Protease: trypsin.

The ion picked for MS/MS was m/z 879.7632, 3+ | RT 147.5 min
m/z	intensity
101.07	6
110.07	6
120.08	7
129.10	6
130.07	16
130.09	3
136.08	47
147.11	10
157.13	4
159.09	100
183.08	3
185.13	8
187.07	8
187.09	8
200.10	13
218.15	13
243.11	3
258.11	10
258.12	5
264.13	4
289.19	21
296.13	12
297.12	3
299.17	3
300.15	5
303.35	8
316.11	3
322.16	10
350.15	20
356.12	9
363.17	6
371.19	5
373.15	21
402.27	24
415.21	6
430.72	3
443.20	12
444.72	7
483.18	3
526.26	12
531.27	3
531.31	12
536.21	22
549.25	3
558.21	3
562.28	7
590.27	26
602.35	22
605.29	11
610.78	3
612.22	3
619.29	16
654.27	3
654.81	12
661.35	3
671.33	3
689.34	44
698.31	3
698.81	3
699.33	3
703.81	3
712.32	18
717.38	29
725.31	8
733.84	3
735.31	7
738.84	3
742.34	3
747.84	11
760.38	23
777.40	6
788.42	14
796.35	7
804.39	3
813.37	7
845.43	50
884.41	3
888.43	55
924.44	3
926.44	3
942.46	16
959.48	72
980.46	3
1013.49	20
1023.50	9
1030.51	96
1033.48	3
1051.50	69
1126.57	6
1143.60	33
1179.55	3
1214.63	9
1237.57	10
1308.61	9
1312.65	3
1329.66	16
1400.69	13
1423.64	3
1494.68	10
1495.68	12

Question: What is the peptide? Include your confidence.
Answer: ASHFFVAQYWADALANGADAELAAK
Estimated probability: 0.99

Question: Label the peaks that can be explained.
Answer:
147.11: y1
218.15: y2
289.19: y3
402.27: y4
531.31: y5
602.35: y6
717.38: y7
788.42: y8
845.43: y9
959.48: y10
1030.51: y11
1143.60: y12
1214.63: y13
1329.66: y14
1400.69: y15
296.13: b3
443.20: b4
590.27: b5
689.34: b6
760.38: b7
888.43: b8
444.72: b8²⁺
1051.50: b9
526.26: b9²⁺
1237.57: b10
619.29: b10²⁺
1308.61: b11
654.81: b11²⁺
1423.64: b12
712.32: b12²⁺
1494.68: b13
747.84: b13²⁺
804.39: b14²⁺
129.10: y1-H2O
130.09: y1-NH3
942.46: y10-NH3
1013.49: y11-NH3
1126.57: y12-NH3
1312.65: y14-NH3
671.33: b6-H2O
1033.48: b9-H2O
610.78: b10-NH3²⁺
703.81: b12-NH3²⁺
738.84: b13-H2O²⁺
415.21: a4
562.28: a5
661.35: a6
1023.50: a9
157.13: AL-CO internal
185.13: AL internal
187.07: AD internal
200.10: AQ internal
243.11: ANG internal
258.11: ADA internal
258.12: WA internal
299.17: VAQ internal
300.15: DAL internal
316.11: DAE internal
322.16: YW-CO internal
350.15: YW internal
363.17: AQY internal
371.19: ADAL internal
373.15: WAD internal
531.27: HFFV internal
536.21: YWAD internal
549.25: AQYW internal
101.07: immonium Q
110.07: immonium H
120.08: immonium F
136.08: immonium Y
159.09: immonium W
1495.68: b13 iso1

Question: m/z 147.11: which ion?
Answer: That peak, m/z 147.11, is y1: the last residue (K), charge 1+.